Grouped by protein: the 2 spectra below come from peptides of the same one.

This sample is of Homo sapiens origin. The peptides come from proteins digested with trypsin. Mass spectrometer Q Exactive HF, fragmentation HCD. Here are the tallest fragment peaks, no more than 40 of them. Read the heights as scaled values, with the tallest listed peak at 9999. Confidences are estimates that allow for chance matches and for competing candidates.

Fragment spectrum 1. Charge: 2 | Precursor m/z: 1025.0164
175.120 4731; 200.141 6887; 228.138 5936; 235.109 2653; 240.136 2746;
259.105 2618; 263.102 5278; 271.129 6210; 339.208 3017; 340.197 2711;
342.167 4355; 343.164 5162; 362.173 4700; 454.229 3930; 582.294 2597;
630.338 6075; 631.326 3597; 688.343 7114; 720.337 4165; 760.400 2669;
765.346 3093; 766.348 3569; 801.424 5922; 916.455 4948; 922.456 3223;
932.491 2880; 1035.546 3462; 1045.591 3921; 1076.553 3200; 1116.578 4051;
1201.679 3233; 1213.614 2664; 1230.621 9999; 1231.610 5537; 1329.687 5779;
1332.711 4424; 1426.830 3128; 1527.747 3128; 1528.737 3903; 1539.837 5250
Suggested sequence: DFVMNLVNSLDIGNDNIR
Match probability: 0.99
Runners-up: none
Labelled peaks: 175.12 is y1, 235.11 is a2, 263.10 is b2, 343.16 is int DNI, 362.17 is b3, 631.33 is y5, 688.34 is y6, 720.34 is b6, 801.42 is y7, 916.46 is y8, 1116.58 is y10, 1230.62 is y11, 1329.69 is y12

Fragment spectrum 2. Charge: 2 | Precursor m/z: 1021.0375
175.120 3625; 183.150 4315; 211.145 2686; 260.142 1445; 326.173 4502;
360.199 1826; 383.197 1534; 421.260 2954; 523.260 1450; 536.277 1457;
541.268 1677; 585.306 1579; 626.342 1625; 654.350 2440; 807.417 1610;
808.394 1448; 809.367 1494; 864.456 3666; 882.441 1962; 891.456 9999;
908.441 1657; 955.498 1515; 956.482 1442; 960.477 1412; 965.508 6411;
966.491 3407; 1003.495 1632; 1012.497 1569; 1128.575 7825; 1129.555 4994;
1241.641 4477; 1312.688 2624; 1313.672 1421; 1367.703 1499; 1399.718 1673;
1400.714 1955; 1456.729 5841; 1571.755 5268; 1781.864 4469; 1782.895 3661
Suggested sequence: MKPLDGSALYTGSALDFVR
Match probability: 0.99
Runners-up: none
Labelled peaks: 175.12 is y1, 183.15 is int PL-CO, 211.15 is int PL, 260.14 is b2, 326.17 is int PLD, 421.26 is y3, 536.28 is y4, 585.31 is b5, 864.46 is y8, 882.44 is y17-H2O++, 891.46 is y17++, 955.50 is y18++, 965.51 is y9, 1012.50 is prec-NH3++, 1128.58 is y10, 1241.64 is y11, 1312.69 is y12, 1399.72 is y13, 1400.71 is y13 isotope, 1456.73 is y14, 1571.76 is y15

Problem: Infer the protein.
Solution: Collagen alpha-3(VI) chain (COL6A3, P12111).